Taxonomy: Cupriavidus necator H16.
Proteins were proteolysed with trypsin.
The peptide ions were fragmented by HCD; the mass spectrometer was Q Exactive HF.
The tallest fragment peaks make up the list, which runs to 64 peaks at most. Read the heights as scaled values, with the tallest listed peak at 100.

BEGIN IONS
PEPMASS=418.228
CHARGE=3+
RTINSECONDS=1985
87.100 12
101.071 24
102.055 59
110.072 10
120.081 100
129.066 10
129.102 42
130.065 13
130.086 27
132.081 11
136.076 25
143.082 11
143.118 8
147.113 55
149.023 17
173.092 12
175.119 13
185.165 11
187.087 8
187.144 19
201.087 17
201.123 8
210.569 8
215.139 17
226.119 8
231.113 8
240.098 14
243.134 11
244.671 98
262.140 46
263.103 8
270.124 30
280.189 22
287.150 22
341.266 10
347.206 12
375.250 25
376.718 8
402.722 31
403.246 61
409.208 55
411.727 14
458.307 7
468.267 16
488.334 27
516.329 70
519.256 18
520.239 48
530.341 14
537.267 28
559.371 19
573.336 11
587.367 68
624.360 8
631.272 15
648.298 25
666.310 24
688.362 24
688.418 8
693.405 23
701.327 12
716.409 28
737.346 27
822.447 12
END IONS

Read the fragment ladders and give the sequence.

Precursor (3+) at m/z 418.228: neutral mass 1251.662 Da.

Stepping through the y ions from the C-terminus, beginning from water plus a proton (19.018):
y1 147.113: +128.095 = K
y2 262.140: +115.027 = D
y3 409.208: +147.068 = F
y4 537.267: +128.059 = Q
y5 666.310: +129.043 = E
y6 737.346: +71.036 = A
Subtract the last y ion from the whole peptide (MH+): 515.32 = a gap that this step does not resolve

b fragments, read from the N-terminus, starting with one proton (1.007):
b(n) 403.246: +402.239 = a gap that this step does not resolve
b(n) 516.329: +113.083 = L/I
b(n) 587.367: +71.038 = A
b(n) 716.409: +129.042 = E

Combined: (402.239 Da)LAEQFDK. These steps give only the mass of each gap. Mass does not tell L from I, so L stands for either.

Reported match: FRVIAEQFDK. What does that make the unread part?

FRV accounts for the 402.239 gap (calc. 402.238).
Peptide mass: 1251.661 Da (calculated).

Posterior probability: 99%
Identified fragments: 120.081 [imm F], 516.329 [b4], 587.367 [b5], 403.246 [b3], 102.055 [imm E], 147.113 [y1], 409.208 [y3], 520.239 [y4-NH3], 262.140 [y2], 129.102 [y1-H2O], 716.409 [b6], 537.267 [y4], 737.346 [y6], 130.086 [y1-NH3], 488.334 [a4], 648.298 [y5-H2O], 375.250 [a3], 666.310 [y5], 101.071 [imm Q], 287.150 [b2-NH3], 559.371 [a5], 519.256 [y4-H2O], 201.087 [internal AE], 173.092 [internal AE-CO], 263.103 [internal FD], 688.418 [a6]